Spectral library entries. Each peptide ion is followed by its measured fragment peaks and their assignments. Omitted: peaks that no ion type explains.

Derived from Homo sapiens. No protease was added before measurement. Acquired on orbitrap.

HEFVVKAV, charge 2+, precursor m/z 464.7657
m/z 72.081; y 60; label Imm-V
m/z 84.045; y 14; label Imm-E-H2O
m/z 84.081; y 44; label Imm-K-NH3
m/z 110.072; y 100; label Imm-H
m/z 118.087; y 25; label y1
m/z 120.081; y 14; label Imm-F
m/z 189.123; y 43; label y2
m/z 228.171; y 16; label internal VK
m/z 239.114; y 17; label a2
m/z 249.098; y 14; label b2-H2O
m/z 267.109; y 63; label b2
m/z 317.218; y 21; label y3
m/z 376.186; y 9; label internal EFV
m/z 396.166; y 12; label b3-H2O
m/z 414.177; y 23; label b3
m/z 485.249; y 9; label a4
m/z 513.245; y 48; label b4
m/z 584.319; y 17; label a5
m/z 612.313; y 73; label b5
m/z 783.449; y 9; label a7
m/z 793.434; y 51; label b7-H2O
m/z 811.449; y 77; label b7
m/z 928.526; y 76; label precursor
Conf.: 0.99